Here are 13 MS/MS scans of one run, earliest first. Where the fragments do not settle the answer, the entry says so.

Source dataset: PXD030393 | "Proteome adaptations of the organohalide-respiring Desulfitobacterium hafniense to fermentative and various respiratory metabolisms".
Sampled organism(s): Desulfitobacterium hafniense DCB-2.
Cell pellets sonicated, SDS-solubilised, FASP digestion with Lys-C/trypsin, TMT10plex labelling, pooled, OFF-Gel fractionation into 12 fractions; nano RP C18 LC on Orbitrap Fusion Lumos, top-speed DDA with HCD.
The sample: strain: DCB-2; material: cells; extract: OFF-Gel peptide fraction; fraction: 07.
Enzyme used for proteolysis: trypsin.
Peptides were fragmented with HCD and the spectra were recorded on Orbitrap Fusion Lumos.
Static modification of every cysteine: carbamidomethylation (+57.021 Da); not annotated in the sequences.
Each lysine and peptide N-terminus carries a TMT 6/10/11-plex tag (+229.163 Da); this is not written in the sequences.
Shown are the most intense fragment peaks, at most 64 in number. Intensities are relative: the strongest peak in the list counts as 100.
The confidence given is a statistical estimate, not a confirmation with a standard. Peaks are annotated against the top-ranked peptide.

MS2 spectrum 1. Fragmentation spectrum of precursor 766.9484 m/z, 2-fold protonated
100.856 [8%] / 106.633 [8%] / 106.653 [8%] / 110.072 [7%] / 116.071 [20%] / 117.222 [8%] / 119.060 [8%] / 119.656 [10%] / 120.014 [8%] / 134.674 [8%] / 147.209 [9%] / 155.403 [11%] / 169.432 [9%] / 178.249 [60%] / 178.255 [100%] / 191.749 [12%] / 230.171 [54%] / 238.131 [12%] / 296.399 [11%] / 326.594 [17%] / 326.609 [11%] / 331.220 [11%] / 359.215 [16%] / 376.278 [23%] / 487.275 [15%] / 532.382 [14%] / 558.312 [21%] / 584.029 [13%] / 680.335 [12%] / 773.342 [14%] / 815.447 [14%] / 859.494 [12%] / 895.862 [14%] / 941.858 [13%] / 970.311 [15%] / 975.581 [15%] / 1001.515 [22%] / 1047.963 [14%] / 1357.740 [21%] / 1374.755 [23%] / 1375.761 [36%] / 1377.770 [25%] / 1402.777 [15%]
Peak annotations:
230.171,tag ion
376.278,y1
1001.515,b8
558.312,b3
359.215,b1
487.275,b2
975.581,y7
532.382,y2
815.447,b6
859.494,y6-NH3
331.220,a1
ID: EQAVASADRK [99%]
Error: +6.4 ppm; Organism: Desulfitobacterium hafniense

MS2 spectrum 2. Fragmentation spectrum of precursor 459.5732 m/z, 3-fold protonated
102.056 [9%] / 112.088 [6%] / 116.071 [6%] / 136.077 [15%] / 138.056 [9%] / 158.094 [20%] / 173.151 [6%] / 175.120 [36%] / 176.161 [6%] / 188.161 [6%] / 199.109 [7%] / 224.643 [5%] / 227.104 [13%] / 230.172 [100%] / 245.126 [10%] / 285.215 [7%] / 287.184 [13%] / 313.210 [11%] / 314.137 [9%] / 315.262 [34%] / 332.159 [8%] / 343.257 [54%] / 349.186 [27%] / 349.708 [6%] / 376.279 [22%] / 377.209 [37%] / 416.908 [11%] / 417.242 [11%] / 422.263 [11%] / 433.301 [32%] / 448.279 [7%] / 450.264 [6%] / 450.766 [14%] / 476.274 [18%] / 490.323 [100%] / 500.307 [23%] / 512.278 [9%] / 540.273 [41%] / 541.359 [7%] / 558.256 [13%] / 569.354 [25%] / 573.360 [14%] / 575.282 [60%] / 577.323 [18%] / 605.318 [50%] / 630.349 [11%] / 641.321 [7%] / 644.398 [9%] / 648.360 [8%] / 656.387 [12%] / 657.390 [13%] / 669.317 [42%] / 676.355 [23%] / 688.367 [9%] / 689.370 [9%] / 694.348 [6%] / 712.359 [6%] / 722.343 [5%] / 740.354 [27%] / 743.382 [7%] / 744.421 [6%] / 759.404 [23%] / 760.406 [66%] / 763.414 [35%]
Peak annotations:
490.323,y3
230.172,tag ion
605.318,b3-CH4SO
669.317,b3
540.273,b2
377.209,b1
433.301,y2
740.354,b4
676.355,b4-CH4SO
376.279,y1
476.274,b2-CH4SO
136.077,immonium Y
573.360,y4-CH4SO
102.056,immonium E
644.398,y5-CH4SO
512.278,a2
641.321,a3
712.359,a4
722.343,b4-H2O
ID: M(ox)YEAM(ox)GGK [99%]
Error: +7.0 ppm; Organism: Desulfitobacterium hafniense

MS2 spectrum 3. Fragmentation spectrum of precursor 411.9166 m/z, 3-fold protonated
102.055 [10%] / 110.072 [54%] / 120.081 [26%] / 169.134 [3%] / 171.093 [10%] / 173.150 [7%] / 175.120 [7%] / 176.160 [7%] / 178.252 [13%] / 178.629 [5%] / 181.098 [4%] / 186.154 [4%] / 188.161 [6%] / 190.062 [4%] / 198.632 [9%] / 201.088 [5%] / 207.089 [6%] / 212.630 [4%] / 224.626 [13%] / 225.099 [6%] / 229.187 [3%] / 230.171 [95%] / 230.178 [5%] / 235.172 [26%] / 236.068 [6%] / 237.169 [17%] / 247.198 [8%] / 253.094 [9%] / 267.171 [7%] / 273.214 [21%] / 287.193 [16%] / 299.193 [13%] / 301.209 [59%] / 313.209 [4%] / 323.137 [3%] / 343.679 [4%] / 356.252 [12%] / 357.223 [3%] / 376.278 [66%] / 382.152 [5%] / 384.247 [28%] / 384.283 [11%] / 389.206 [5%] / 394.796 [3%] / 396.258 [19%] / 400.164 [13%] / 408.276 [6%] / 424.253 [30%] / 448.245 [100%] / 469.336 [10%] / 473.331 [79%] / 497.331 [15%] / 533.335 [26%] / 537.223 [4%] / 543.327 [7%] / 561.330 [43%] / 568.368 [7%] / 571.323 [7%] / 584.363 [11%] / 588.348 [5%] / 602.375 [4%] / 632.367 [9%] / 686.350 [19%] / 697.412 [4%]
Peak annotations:
448.245,b2
230.171,tag ion
473.331,y2
376.278,y1
301.209,b1
561.330,b3
384.247,b2-CH4SO
533.335,a3
273.214,a1
237.169,y2++
497.331,b3-CH4SO
584.363,y3-H2O
102.055,immonium E
632.367,b4
568.368,b4-CH4SO
201.088,AE internal
602.375,y3
697.412,b5-CH4SO
ID: AM(ox)IAEPK [99%]
Error: +6.1 ppm; Organism: Desulfitobacterium hafniense

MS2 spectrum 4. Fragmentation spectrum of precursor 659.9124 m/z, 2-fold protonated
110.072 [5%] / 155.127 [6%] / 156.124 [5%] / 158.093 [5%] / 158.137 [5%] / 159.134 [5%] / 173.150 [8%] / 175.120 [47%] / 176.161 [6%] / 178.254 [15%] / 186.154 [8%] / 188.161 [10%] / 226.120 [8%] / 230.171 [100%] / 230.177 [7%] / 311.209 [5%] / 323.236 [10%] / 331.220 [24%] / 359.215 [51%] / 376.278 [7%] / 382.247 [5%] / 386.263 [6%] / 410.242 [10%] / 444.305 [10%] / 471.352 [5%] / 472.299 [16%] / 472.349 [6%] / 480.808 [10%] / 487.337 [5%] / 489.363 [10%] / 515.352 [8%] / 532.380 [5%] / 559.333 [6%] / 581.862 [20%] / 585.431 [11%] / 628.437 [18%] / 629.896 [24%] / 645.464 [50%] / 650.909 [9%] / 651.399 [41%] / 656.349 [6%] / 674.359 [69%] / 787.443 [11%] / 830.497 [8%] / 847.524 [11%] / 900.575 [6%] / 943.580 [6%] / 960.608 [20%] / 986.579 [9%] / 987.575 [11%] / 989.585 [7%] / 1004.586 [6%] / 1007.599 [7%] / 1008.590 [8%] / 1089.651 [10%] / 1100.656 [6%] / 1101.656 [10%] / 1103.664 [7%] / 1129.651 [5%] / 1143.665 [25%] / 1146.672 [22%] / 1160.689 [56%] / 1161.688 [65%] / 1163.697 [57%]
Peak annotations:
230.171,tag ion
674.359,b4
359.215,b1
645.464,y3
175.120,y1
651.399,precursor-NH3++
331.220,a1
960.608,y6
628.437,y3-NH3
472.299,b2
787.443,b5
847.524,y5
480.808,y6++
444.305,a2
650.909,precursor-H2O++
830.497,y5-NH3
515.352,y2-NH3
943.580,y6-NH3
559.333,b3
656.349,b4-H2O
532.380,y2
158.093,y1-NH3
471.352,LK internal
ID: EISDLKR [99%]
Error: +6.1 ppm; Organism: Desulfitobacterium hafniense

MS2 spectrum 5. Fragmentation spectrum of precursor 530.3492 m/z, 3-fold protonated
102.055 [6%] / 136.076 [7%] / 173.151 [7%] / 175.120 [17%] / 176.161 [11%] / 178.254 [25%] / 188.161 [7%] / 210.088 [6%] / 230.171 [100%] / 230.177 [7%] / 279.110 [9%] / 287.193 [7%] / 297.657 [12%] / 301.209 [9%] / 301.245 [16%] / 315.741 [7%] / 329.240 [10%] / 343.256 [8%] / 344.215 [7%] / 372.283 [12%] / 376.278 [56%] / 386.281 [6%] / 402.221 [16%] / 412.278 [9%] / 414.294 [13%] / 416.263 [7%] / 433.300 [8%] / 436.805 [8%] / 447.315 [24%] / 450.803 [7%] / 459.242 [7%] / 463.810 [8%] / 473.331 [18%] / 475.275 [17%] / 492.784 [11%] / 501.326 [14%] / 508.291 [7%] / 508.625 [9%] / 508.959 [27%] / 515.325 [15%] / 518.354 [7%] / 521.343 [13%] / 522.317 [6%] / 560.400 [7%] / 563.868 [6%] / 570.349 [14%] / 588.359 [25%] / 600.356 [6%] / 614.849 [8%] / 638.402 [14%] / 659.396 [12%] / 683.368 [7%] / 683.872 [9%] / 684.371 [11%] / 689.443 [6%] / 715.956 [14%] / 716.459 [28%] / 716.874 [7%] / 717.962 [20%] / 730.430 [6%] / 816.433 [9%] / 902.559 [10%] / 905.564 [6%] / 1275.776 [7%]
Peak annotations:
230.171,tag ion
376.278,y1
447.315,y2
515.325,b5++
450.803,b4++
560.400,y3
689.443,y4
386.281,b3++
102.055,immonium E
ID: KALEEIAK [90%]
Error: +5.6 ppm; Organism: Desulfitobacterium hafniense

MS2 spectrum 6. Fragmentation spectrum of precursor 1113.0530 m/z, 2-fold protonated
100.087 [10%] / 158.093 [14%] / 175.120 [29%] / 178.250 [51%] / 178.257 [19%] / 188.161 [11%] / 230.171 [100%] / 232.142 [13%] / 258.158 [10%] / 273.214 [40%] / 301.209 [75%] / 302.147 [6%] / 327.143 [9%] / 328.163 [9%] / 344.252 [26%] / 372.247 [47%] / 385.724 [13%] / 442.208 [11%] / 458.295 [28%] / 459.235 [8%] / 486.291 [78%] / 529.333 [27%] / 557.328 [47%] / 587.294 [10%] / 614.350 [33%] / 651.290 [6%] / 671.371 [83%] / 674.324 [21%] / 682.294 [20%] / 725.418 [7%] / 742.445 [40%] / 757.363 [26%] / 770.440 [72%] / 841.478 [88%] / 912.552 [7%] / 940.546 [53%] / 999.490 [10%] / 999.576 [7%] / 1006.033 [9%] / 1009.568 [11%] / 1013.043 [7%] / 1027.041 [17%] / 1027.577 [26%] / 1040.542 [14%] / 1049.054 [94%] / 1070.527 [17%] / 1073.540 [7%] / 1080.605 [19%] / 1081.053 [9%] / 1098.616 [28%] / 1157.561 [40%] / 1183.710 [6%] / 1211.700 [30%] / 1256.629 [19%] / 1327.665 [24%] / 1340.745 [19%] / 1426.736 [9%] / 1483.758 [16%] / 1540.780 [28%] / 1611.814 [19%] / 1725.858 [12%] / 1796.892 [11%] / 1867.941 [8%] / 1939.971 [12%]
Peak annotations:
230.171,tag ion
841.478,b8
671.371,b6
486.291,b3
301.209,b1
770.440,b7
940.546,b9
372.247,b2
557.328,b4
273.214,a1
742.445,a7
614.350,b5
1211.700,b12
175.120,y1
458.295,a3
1098.616,b11
529.333,a4
344.252,a2
1027.577,b10
674.324,y6-CH4SO
1340.745,b13
1080.605,b11-H2O
158.093,y1-NH3
1009.568,b10-H2O
587.294,y5-CH4SO
258.158,y2-CH4SO
1081.053,precursor-CH4SO++
459.235,y4-CH4SO
912.552,a9
1183.710,a12
651.290,y5
ID: AANAGGVAVSALEM(ox)SQNSM(ox)R [99%]
Error: +6.1 ppm; Organism: Desulfitobacterium hafniense

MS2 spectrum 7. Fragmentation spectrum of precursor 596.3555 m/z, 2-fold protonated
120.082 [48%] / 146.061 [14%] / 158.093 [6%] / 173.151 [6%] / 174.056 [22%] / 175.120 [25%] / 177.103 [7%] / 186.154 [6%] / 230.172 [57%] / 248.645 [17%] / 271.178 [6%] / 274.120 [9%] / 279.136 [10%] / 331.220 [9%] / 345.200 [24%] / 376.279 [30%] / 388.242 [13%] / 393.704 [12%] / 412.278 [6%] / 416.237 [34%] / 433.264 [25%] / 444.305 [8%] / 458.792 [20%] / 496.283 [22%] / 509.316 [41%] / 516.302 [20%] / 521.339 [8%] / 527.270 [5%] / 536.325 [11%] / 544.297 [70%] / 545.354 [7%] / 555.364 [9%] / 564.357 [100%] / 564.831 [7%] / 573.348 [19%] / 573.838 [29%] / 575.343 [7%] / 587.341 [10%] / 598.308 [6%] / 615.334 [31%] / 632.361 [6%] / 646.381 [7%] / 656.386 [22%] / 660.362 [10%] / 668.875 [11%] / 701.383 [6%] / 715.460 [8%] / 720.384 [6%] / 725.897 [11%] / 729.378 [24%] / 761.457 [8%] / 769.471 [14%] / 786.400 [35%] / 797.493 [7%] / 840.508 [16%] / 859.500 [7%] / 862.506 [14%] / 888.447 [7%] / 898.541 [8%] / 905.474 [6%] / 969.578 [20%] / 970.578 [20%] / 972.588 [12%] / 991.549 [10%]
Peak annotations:
564.357,precursor-CH4SO++
230.172,tag ion
175.120,y1
656.386,b4-CH4SO
573.348,b3
840.508,b6-CH4SO
769.471,b5-CH4SO
555.364,y5-CH4SO
331.220,b1
444.305,b2
797.493,y7-CH4SO
545.354,a3
720.384,b4
158.093,y1-NH3
271.178,y2-NH3
ID: TLEM(ox)IALR [45%]; else TLEM(ox)LALR [45%]
I/L variants: identical fragment masses.

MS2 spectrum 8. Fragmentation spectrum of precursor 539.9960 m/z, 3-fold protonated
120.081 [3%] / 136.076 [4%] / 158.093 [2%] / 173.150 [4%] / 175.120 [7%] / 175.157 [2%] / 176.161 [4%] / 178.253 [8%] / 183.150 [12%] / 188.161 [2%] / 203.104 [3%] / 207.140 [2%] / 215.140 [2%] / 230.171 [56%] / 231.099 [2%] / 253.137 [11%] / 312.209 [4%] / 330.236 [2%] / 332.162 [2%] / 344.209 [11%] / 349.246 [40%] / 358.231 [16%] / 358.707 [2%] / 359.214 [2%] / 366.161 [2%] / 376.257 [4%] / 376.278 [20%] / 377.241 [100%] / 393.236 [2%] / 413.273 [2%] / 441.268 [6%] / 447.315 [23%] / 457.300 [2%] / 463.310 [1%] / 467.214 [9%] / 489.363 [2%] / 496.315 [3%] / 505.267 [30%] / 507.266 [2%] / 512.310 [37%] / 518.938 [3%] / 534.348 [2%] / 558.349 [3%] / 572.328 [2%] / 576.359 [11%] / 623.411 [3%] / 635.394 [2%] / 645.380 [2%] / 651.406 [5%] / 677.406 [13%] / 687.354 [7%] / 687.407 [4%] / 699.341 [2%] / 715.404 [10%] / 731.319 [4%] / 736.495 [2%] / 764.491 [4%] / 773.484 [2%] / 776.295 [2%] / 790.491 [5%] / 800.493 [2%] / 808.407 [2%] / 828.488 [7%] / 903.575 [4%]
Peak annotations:
230.171,tag ion
505.267,b2
447.315,y2
376.278,y1
358.231,b1
677.406,y4
576.359,y3
715.404,b4
828.488,b5
441.268,b2-CH4SO
651.406,b4-CH4SO
790.491,y5
764.491,b5-CH4SO
903.575,y6
687.407,a4
558.349,y3-H2O
330.236,a1
800.493,a5
ID: QM(ox)PILLTEAK [99%]
Error: +5.2 ppm; Organism: Desulfitobacterium hafniense

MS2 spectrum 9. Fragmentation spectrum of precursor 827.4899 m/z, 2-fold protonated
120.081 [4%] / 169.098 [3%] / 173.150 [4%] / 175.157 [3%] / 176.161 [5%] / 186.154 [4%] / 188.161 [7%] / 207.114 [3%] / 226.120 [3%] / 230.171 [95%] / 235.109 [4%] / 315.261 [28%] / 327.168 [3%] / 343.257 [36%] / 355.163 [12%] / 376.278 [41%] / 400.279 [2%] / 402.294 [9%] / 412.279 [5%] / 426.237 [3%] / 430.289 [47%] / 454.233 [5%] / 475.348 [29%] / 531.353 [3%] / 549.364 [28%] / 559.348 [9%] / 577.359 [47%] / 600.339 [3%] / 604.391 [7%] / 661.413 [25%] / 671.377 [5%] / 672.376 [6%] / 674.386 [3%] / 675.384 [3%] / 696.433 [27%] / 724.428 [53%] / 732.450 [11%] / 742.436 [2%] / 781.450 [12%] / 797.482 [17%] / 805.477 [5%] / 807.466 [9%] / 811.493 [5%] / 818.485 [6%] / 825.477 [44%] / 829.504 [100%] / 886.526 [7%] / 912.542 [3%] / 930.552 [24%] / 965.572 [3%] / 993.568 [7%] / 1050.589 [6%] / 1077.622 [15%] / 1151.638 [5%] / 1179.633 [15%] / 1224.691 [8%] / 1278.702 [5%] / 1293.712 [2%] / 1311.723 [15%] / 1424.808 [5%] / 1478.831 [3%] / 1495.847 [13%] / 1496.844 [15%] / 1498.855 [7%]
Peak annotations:
829.504,y6
230.171,tag ion
724.428,b4
430.289,b2
577.359,b3
825.477,b5
376.278,y1
343.257,b1
475.348,y2
549.364,a3
315.261,a1
696.433,a4
661.413,y4
930.552,y7
797.482,a5
1311.723,y10
1077.622,y8
1179.633,b9
355.163,PAGE internal
732.450,y5
807.466,b5-H2O
402.294,a2
559.348,b3-H2O
1224.691,y9
993.568,b7
604.391,y3
818.485,precursor-H2O++
1050.589,b8
412.279,b2-H2O
811.493,y6-H2O
1151.638,a9
1278.702,b10
454.233,PAGEV internal
120.081,immonium F
235.109,SF internal
207.114,SF-CO internal
965.572,a7
226.120,PAG internal
327.168,TPAG internal
169.098,PA internal
912.542,y7-H2O
1293.712,y10-H2O
ID: LSFFTPAGEVK [99%]
Error: +6.6 ppm; Organism: Desulfitobacterium hafniense

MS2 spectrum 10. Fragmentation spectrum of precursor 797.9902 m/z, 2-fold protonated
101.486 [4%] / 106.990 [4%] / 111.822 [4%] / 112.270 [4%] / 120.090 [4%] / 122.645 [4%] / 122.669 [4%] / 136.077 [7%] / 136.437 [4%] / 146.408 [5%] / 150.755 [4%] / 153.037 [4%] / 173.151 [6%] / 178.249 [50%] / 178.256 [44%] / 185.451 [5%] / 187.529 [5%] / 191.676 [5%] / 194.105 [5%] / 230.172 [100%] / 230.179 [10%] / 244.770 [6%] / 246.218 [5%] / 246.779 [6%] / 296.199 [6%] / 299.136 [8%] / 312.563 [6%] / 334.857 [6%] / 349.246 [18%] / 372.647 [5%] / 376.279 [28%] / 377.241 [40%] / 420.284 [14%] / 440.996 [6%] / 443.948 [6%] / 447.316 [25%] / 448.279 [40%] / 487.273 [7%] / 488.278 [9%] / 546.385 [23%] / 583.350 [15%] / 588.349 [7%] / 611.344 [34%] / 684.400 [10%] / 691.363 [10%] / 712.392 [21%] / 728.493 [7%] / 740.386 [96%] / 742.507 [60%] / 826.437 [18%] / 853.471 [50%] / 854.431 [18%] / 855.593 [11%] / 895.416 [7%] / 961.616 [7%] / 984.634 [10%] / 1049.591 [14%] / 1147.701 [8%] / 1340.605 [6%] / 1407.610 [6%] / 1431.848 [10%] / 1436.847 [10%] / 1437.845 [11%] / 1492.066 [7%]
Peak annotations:
230.172,tag ion
740.386,b4
742.507,y5
853.471,b5
448.279,b2
377.241,b1
611.344,b3
376.279,y1
447.316,y2
546.385,y3
712.392,a4
349.246,a1
583.350,a3
1049.591,b7
420.284,a2
855.593,y6
984.634,y7
1147.701,y8
136.077,immonium Y
296.199,PVV internal
ID: FAYELPVVAK [99%]
Error: +7.7 ppm; Organism: Desulfitobacterium hafniense

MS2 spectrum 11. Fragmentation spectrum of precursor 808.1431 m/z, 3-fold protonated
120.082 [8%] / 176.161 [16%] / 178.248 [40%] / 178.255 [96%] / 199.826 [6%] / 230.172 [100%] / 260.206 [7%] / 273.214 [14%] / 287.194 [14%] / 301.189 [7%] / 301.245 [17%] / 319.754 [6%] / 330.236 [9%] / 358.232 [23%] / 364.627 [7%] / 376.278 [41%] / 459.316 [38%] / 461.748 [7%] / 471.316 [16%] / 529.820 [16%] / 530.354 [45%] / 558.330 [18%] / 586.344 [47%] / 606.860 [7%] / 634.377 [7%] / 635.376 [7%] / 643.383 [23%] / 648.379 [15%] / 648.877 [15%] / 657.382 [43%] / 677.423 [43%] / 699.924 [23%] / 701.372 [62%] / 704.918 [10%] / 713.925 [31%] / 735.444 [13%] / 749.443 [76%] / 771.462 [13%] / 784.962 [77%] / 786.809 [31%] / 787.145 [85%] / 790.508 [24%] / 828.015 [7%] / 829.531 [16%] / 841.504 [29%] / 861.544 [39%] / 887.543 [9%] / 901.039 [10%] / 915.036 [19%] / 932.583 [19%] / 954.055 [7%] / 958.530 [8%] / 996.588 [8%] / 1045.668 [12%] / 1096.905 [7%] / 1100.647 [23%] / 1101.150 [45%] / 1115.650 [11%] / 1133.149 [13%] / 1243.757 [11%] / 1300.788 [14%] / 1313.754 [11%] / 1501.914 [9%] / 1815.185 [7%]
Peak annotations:
230.172,tag ion
787.145,precursor-CH4SO+++ isotope
784.962,b12++
749.443,b11++
701.372,b5
586.344,b4
530.354,y3-CH4SO
657.382,b9++
677.423,y4-CH4SO
376.278,y1
861.544,y6-CH4SO
459.316,y2-CH4SO
713.925,b10++
786.809,precursor-CH4SO+++
841.504,b13++
790.508,y5-CH4SO
358.232,b2
915.036,b14++
932.583,y7-CH4SO
558.330,b7++
471.316,b3
529.820,b6++
648.877,b9-H2O++ isotope
648.379,b9-H2O++
287.194,b1
1300.788,y11-CH4SO
1045.668,y8-CH4SO
1115.650,b7
1313.754,b9
704.918,b10-H2O++
330.236,a2
120.082,immonium F
996.588,y7
606.860,b8++
ID: GALDDKGPTLAALFAM(ox)K [99%]
Error: +6.8 ppm; Organism: Desulfitobacterium hafniense

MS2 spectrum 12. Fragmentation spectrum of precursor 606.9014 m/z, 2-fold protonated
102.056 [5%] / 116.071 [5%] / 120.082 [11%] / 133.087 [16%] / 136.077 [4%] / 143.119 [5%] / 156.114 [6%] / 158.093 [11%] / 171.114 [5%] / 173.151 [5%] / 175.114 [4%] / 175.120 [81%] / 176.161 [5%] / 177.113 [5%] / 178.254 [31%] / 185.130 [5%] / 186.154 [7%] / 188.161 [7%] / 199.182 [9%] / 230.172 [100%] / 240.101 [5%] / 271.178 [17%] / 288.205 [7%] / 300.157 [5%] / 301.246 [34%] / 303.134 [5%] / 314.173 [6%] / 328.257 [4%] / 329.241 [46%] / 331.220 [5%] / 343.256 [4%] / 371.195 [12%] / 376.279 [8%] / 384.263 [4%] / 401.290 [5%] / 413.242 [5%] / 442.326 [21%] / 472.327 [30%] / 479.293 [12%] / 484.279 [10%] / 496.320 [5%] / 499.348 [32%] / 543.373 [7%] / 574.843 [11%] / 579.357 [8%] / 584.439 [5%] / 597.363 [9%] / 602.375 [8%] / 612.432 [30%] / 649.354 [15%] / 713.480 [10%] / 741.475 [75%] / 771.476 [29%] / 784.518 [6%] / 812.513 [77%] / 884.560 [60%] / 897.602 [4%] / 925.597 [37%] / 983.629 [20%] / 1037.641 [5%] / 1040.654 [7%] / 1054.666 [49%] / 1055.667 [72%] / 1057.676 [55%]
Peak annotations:
230.172,tag ion
175.120,y1
812.513,b6
741.475,b5
884.560,y8
329.241,b1
925.597,b7
301.246,a1
499.348,b3
472.327,y4
612.432,b4
771.476,y7
442.326,b2
271.178,y2-NH3
371.195,GLEA internal
158.093,y1-NH3
713.480,a5
288.205,y2
314.173,LEA internal
784.518,a6
401.290,y3
143.119,LG-CO internal
584.439,a4
171.114,LG internal
102.056,immonium E
300.157,GLE internal
413.242,LGLE internal
185.130,AL internal
384.263,y3-NH3
897.602,a7
ID: VLGLEALIR [99%]
Error: +6.4 ppm; Organism: Desulfitobacterium hafniense

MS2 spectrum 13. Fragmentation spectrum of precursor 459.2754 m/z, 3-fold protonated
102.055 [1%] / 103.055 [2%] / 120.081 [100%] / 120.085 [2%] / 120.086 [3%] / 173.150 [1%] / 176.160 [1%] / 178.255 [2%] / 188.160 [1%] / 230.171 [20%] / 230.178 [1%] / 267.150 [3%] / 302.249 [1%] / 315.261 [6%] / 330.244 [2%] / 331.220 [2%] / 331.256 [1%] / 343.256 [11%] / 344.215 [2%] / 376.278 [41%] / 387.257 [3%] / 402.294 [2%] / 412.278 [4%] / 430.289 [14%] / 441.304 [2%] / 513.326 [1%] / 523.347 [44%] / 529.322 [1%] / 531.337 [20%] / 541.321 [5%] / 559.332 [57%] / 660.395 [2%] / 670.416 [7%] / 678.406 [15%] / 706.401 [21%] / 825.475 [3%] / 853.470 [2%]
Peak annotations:
120.081,immonium F
559.332,b3
523.347,y2
376.278,y1
706.401,b4
230.171,tag ion
531.337,a3
678.406,a4
430.289,b2
343.256,b1
670.416,y3
315.261,a1
541.321,b3-H2O
412.278,b2-H2O
825.475,a5
853.470,b5
402.294,a2
102.055,immonium E
ID: ISEFFFK [99%]
Error: +6.6 ppm; Organism: Desulfitobacterium hafniense